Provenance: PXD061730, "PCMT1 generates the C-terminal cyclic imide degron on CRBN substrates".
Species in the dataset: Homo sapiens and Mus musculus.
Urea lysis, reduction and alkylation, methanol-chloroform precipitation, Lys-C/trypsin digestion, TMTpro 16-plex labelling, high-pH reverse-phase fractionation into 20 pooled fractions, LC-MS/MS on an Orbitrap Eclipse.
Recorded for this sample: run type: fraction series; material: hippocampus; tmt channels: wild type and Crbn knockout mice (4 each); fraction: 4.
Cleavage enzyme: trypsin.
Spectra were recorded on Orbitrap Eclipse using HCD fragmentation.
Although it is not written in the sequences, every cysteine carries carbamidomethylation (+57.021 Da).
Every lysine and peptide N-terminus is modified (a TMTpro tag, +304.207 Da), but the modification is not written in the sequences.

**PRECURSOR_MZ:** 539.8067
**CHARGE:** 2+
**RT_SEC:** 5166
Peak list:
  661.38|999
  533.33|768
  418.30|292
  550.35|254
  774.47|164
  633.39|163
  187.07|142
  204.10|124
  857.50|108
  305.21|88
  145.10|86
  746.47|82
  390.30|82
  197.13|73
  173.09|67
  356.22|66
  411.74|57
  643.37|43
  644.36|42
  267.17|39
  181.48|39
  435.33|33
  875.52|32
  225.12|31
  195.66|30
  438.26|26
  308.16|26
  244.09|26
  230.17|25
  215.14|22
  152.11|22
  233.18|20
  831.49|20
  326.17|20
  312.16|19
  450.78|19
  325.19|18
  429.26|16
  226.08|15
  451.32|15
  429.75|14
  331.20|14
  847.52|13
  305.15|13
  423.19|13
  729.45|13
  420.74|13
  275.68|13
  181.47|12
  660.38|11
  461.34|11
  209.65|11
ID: LDQLTAN
Certainty: 95%
Other possibilities: nothing close
PTMs: only the fixed ones
Error: -0.2 ppm
Explained intensity: 79%
Bonds covered: 5 of 6
Precursor neutral mass: 1077.599 Da
Peptide ends: one end was not made by the enzyme
Residues whose order the peaks leave open: A6-N7
Fragment ions:
int. TA-CO	145.10
int. TA	173.09
y2-NH3	187.07
int. LT-H2O	197.13
y2	204.10
int. LT	215.14
int. DQ	244.09
y3	305.15
intact tag	305.21
a1	390.30
b1	418.30
b2	533.33
a3	633.39
b3-H2O	643.37
b3-NH3	644.36
b3	661.38
a4	746.47
b4	774.47
a5	847.52
b5-H2O	857.50
b5	875.52